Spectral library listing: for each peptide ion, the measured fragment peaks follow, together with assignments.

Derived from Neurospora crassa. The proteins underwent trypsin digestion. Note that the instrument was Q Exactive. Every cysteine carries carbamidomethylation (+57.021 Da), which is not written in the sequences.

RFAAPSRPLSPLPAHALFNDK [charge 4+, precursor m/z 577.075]
101.07  6.2
110.07  100.0 [H immonium]
115.09  12.6
120.08  23.2 [F immonium]
129.10  49.0 [y1-H2O+]
130.07  4.8
130.09  16.3 [y1-NH3+]
136.08  46.0
143.08  8.4
145.10  13.1
147.11  25.6 [y1+]
159.09  7.8
173.09  10.5
175.12  11.1
183.15  7.0
185.16  11.1
187.14  4.7
192.10  14.3
201.12  16.1
207.11  4.8
209.10  8.0
213.16  5.3
217.13  9.8
218.15  11.0
229.12  6.4
234.15  16.1
237.12  9.8
245.13  28.2
262.14  5.2 [y2+]
263.14  5.7
286.14  10.0
304.16  6.6
333.21  12.3
344.20  14.0
376.18  6.2 [y3+]
378.23  6.0
422.72  8.2 [y7++]
463.28  5.3
503.30  5.3
523.25  7.5 [y4+]
524.31  4.9
528.31  8.2
533.23  6.4
533.30  12.7 [b10-H2O++]
535.33  7.8
542.31  32.6 [b10++]
557.31  5.2 [b16+++]
559.31  7.8 [y15+++]
568.32  5.1
618.39  6.0
633.38  26.9
636.34  10.5 [y5+]
647.38  27.8 [b12++]
663.29  6.0
682.40  8.7
707.37  11.4 [y6+]
717.42  33.7
731.42  32.7 [b14++]
755.44  7.3
762.35  4.9
783.44  6.2
807.44  4.9
982.52  4.9
998.57  27.9
ID confidence: probable, 90%

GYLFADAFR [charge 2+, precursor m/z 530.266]
101.07  4.1
104.05  1.7
110.07  19.7
112.09  1.8 [R-NH3 immonium]
115.09  3.9
116.07  4.4
120.08  52.0 [F immonium]
129.10  12.3
130.07  3.8
130.09  3.4
136.08  62.6 [Y immonium]
143.12  2.0
147.11  4.8
157.13  3.3
158.09  9.5 [y1-NH3+]
159.09  5.7
169.13  3.3
171.09  5.5
171.11  4.8
173.13  3.8
175.12  36.6 [y1+]
183.15  1.7
184.07  4.8
185.13  1.9
187.07  3.1 [internal AD]
187.15  6.2
190.10  3.3
191.12  9.7 [internal FA-CO]
193.10  100.0 [a2+]
197.13  1.9
199.18  3.5
201.12  1.6
215.14  1.6
219.11  7.1 [internal FA]
221.09  40.5 [b2+]
233.16  19.5 [internal LF-CO]
249.16  2.0
253.10  1.9
258.11  5.0 [internal ADA]
261.16  8.5 [internal LF]
262.16  1.6
271.18  1.9
289.16  3.7
292.13  1.5
297.99  4.2
299.99  4.8
305.16  15.4 [y2-NH3+]
322.19  3.3 [y2+]
334.14  11.6 [internal FAD]
334.18  7.4 [b3+]
376.20  5.4 [y3-NH3+]
377.18  3.7
393.23  57.7 [y3+]
405.18  6.3 [internal FADA]
446.27  3.0
491.23  3.7 [y4-NH3+]
508.25  17.0 [y4+]
562.26  3.2 [y5-NH3+]
579.20  1.7
579.29  46.3 [y5+]
632.35  1.5
709.33  3.7 [y6-NH3+]
726.36  66.5 [y6+]
839.44  22.6 [y7+]
ID confidence: confident, 99%